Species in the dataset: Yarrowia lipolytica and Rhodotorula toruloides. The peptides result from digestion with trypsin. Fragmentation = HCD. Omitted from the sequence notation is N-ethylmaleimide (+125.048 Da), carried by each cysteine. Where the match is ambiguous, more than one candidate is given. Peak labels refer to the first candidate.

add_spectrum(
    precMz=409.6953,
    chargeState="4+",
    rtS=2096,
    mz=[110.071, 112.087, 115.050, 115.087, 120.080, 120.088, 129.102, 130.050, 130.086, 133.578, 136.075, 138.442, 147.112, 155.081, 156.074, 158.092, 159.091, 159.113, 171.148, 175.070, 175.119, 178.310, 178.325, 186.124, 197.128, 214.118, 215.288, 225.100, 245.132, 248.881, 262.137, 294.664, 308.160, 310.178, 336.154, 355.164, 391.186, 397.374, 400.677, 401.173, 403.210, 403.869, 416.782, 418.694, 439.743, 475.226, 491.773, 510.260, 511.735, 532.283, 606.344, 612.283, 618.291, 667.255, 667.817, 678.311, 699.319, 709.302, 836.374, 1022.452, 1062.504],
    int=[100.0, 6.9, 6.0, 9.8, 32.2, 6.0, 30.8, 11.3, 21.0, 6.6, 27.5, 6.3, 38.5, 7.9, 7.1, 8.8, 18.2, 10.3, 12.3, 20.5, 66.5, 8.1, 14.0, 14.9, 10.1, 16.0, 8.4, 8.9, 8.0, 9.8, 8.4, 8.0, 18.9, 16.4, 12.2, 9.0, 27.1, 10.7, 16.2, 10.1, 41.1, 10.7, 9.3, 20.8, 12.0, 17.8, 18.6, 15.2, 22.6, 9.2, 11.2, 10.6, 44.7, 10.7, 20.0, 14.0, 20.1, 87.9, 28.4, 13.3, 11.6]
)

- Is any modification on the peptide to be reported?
  No reportable modification.

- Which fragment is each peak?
  110.071 is immonium H; 112.087 is immonium R-NH3; 158.092 is y1-NH3+; 159.091 is immonium W; 175.070 is a2+; 175.119 is y1+; 418.694 is y7++; 475.226 is y4+; 511.735 is y8++; 612.283 is y5+; 618.291 is y10++; 667.817 is y11++; 699.319 is y6+; 836.374 is y7+; 1022.452 is y8+

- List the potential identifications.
  DSVVNVWHSHNGER, 0.99

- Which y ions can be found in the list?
  y1, y4, y5, y6, y7, y8, y10 and y11.

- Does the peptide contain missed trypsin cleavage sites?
  Missed cleavages: none.

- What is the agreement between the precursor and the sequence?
  The calculated m/z is 409.6960, so the error is -1.8 ppm.

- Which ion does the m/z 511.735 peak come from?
  The ion y8++ accounts for m/z 511.735: the last 8 residues (WHSHNGER), charge 2+.